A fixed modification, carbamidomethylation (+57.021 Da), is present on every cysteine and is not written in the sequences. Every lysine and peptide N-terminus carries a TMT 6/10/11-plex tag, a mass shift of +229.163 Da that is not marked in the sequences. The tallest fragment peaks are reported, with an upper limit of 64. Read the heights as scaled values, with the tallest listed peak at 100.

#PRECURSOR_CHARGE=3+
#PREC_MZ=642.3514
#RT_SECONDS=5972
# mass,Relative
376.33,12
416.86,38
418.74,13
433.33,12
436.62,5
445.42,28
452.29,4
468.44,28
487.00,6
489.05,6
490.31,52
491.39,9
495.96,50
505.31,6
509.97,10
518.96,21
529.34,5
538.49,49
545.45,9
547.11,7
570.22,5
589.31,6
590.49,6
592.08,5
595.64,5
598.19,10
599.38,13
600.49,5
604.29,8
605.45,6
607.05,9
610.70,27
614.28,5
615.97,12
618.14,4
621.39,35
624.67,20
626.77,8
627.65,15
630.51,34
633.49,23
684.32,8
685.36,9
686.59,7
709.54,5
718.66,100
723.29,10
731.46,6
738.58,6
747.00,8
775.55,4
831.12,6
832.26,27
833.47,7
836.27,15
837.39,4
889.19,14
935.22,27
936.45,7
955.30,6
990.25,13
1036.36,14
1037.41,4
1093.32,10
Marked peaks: {"376.33": "y(1)+", "416.86": "y(6)++", "418.74": "b(5)++", "433.33": "y(2)+", "445.42": "y(7)++", "490.31": "y(3)+", "491.39": "y(3)+ 13C", "495.96": "y(8)++", "518.96": "b(7)++", "538.49": "b(8)-H2O++", "545.45": "y(9)++", "547.11": "b(8)++", "595.64": "b(9)++", "621.39": "y(4)+", "718.66": "b(11)++", "723.29": "b(4)+", "731.46": "y(12)++", "747.00": "b(12)++", "832.26": "y(6)+", "836.27": "b(5)+", "837.39": "b(5)+ 13C", "889.19": "y(7)+", "935.22": "b(6)+", "990.25": "y(8)+", "1036.36": "b(7)+", "1037.41": "b(7)+ 13C", "1093.32": "b(8)+"}
Candidate: AYCVLVTGPNMGGK
Probability: 0.99
Molecular formula: C79[13C]8H143N19[15N]2O23S2
Theoretical neutral mass: 1924.0316 Da
Explained intensity: 63%
Measured neutral mass: 1924.032 Da

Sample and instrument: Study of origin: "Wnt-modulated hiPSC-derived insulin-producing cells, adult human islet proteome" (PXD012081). The sample was sourced from Homo sapiens. Sample details: run type: fraction series; material: hiPSC-derived pancreatic endocrine cells and adult pancreatic islets (mixed in TMT pool); extract: basic pH reversed-phase peptide fraction. Digestion: trypsin. Peptides were fragmented with CID and the spectra were recorded on Orbitrap Fusion. Fragment m/z values are accurate only to about 0.5.